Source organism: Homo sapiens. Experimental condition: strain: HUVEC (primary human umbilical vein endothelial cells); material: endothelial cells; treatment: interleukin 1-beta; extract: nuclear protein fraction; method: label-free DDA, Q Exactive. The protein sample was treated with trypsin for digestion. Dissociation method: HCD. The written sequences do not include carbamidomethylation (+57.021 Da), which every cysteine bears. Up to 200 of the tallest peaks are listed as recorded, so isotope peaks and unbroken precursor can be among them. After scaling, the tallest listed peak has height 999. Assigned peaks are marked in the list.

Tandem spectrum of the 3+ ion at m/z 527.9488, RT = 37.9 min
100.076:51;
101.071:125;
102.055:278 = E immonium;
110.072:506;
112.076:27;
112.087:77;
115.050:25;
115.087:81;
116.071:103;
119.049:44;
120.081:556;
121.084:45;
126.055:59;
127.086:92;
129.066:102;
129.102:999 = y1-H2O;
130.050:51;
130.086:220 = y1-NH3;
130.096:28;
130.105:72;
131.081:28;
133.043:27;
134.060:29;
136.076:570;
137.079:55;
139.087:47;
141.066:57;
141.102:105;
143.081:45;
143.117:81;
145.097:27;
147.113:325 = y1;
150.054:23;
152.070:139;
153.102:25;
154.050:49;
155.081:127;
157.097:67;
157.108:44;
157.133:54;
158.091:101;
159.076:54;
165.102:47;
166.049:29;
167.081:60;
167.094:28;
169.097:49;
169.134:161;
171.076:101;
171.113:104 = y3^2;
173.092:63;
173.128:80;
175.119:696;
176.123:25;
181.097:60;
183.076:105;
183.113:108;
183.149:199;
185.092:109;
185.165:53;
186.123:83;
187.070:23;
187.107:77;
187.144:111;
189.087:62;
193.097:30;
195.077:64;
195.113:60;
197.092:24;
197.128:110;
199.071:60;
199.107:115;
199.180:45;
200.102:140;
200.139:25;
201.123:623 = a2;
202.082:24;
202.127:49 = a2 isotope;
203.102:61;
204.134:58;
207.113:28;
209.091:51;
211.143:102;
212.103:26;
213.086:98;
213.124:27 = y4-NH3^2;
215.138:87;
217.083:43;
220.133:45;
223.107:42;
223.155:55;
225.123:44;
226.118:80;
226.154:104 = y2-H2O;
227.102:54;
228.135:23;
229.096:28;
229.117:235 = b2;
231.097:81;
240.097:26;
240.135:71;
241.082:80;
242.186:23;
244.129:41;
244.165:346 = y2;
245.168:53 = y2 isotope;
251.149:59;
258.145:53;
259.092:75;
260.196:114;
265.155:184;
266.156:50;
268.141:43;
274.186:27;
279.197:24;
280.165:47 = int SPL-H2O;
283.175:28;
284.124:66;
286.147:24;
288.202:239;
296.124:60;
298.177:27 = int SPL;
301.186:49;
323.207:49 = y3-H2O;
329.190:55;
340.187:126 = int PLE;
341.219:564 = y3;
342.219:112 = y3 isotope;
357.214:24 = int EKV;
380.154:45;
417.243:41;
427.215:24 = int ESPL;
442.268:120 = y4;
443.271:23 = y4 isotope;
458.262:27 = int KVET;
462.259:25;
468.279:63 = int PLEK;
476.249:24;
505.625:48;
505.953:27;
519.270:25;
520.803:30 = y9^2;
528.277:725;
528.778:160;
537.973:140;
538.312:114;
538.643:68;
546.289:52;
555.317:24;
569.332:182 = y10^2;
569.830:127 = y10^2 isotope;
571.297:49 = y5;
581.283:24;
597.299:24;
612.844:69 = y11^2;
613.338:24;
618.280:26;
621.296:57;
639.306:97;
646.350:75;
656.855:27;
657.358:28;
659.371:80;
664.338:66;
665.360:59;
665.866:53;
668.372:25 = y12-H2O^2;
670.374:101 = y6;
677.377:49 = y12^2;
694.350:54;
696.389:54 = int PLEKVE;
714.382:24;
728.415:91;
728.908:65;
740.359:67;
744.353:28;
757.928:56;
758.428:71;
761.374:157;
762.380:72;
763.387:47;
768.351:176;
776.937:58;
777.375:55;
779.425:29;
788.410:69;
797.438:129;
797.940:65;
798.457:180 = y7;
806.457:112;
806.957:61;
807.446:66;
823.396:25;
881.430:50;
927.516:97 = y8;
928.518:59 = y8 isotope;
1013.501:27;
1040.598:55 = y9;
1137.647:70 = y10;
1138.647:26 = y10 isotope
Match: VEESPLEKVETPPK
Reliability: very high
Other possibilities: n/a
Modified residues: none; Monoisotopic mass: 1580.8298 Da; Matched intensity: 31%; Bond coverage: 12 of 13; Taxon: Homo sapiens; Residues the ladder does not order: V1-E2